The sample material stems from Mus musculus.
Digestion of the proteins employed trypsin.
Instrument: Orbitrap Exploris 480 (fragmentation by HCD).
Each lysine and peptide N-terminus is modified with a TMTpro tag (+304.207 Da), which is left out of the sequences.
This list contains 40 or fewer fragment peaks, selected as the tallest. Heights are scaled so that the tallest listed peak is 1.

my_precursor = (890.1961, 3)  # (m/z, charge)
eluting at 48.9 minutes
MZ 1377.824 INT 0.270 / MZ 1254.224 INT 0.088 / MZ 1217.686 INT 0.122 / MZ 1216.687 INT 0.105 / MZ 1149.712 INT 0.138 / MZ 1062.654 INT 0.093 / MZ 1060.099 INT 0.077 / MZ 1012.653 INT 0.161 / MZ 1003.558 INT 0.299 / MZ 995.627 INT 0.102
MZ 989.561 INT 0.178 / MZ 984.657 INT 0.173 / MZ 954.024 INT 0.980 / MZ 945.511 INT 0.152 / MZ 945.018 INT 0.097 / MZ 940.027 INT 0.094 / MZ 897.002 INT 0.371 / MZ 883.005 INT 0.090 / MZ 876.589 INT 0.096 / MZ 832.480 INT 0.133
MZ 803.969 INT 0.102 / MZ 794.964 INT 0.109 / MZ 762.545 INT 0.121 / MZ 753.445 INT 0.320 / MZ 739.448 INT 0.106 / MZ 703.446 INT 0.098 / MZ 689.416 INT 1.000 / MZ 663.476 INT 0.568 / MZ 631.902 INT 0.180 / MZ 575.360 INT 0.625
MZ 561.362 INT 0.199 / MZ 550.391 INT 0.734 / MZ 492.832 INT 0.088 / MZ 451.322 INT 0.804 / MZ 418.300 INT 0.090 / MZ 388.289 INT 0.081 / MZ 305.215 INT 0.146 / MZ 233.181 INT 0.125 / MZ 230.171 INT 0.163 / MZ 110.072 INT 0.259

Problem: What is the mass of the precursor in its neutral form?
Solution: Result 2667.566 Da; calc: (m/z − 1.00728) × 3.

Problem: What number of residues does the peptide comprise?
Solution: Residues: 18.

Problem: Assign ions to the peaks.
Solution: [(110.072, "imm H"), (305.215, "cleaved tag"), (418.300, "b1+"), (451.322, "y1+"), (550.391, "y2+"), (575.360, "b7++"), (631.902, "b8++"), (663.476, "y3+"), (689.416, "b9++"), (703.446, "b3+"), (753.445, "b10++"), (762.545, "y4+"), (794.964, "b11-H2O++"), (803.969, "b11++"), (832.480, "b12++"), (876.589, "y5+"), (897.002, "b13++"), (945.018, "b14-H2O++"), (945.511, "b14-NH3++"), (954.024, "b14++"), (984.657, "a6+"), (995.627, "b6-NH3+"), (1003.558, "b15++"), (1012.653, "b6+"), (1060.099, "b16++"), (1062.654, "y7+"), (1149.712, "b7+"), (1377.824, "b9+")]

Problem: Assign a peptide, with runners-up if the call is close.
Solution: LERPVIHIDQTGENVIVK
Estimated confidence: 99%

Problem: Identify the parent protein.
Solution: Amine oxidase [flavin-containing] B (Maob, Q8BW75), residues 231 to 248.